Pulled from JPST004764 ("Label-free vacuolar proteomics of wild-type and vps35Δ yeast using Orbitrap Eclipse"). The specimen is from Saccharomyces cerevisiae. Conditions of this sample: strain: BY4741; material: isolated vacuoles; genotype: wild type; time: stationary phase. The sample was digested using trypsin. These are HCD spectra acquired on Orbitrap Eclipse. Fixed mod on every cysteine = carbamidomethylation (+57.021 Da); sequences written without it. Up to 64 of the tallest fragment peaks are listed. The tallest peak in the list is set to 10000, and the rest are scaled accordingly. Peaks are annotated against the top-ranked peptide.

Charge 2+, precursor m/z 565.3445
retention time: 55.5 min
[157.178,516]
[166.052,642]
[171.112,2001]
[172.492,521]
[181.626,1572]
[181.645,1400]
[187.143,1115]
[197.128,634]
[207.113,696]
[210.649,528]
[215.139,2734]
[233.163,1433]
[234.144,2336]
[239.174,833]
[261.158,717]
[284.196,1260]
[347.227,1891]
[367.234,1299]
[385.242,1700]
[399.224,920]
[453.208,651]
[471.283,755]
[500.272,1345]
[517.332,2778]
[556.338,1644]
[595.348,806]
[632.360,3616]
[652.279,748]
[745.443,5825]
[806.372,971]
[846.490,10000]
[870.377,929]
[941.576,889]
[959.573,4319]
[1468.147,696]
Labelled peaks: 234.144 y2, 347.227 y3, 517.332 y5, 632.360 y6, 745.443 y7, 846.490 y8, 959.573 y9, 171.112 b2, 284.196 b3, 385.242 b4, 471.283 y9-H2O²⁺, 367.234 b4-H2O, 595.348 b6-H2O, 556.338 parent-H2O²⁺, 187.143 internal-LT-CO, 197.128 internal-LT-H2O, 215.139 internal-LT, 399.224 internal-LDGI
Possible sequences:
#1 GLLTLDGIISK (99%)
Chemical formula: C51H92N12O16; Bond coverage: 7 of 10; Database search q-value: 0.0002; Organism: Saccharomyces cerevisiae; Neutral mass: 1128.674 Da; Residues the ladder does not order: G1-L2, G7-I8, S10-K11